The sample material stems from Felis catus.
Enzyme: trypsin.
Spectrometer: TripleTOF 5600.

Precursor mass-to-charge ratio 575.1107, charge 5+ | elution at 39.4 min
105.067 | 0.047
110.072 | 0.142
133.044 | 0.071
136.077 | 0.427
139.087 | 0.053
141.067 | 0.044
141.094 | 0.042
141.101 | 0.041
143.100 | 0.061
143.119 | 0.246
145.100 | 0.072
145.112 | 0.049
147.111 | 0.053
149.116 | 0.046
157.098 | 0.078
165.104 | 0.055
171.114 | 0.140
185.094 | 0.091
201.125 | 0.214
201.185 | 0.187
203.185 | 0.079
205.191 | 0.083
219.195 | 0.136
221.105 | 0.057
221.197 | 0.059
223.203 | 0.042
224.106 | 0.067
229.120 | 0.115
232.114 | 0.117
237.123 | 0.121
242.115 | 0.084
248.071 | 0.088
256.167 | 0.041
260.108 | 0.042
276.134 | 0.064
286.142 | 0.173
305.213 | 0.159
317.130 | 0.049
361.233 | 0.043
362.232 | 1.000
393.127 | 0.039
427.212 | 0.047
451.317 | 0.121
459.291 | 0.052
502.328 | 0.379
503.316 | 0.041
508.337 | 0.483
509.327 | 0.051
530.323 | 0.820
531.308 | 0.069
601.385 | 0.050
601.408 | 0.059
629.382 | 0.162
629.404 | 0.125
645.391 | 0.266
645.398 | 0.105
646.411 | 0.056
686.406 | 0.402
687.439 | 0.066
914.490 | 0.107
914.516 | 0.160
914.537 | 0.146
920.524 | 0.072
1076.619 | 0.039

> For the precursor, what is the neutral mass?
2870.517 Da, i.e. (m/z − 1.00728) × 5.

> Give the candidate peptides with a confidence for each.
{"(+304.21)-GPAVGIDLGTTYSC(+57.02)VGVFQHGK(+304.21)": "confident, 99%"}

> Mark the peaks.
451.317 = y(1) | 508.337 = y(2) | 645.398 = y(3) | 920.524 = y(5) | 1076.619 = y(7) | 362.232 = b(1) | 459.291 = b(2) | 530.323 = b(3) | 629.382 = b(4) | 686.406 = b(5) | 914.516 = b(7) | 502.328 = a(3) | 143.119 = internal AV-CO | 157.098 = internal VG | 171.114 = internal AV | 229.120 = internal ID | 248.071 = internal SC(+57.02) | 260.108 = internal C(+57.02)V | 276.134 = internal FQ | 110.072 = imm H | 133.044 = imm C(cam) | 136.077 = imm Y | 305.213 = intact tag

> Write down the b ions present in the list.
b1, b2, b3, b4, b5 and b7.

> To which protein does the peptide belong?
Heat shock protein family A (Hsp70) member 8 (HSPA8, A0ABI7YYV4), residues 13 to 34.

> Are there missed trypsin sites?
None present.

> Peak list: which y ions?
y1, y2, y3, y5 and y7.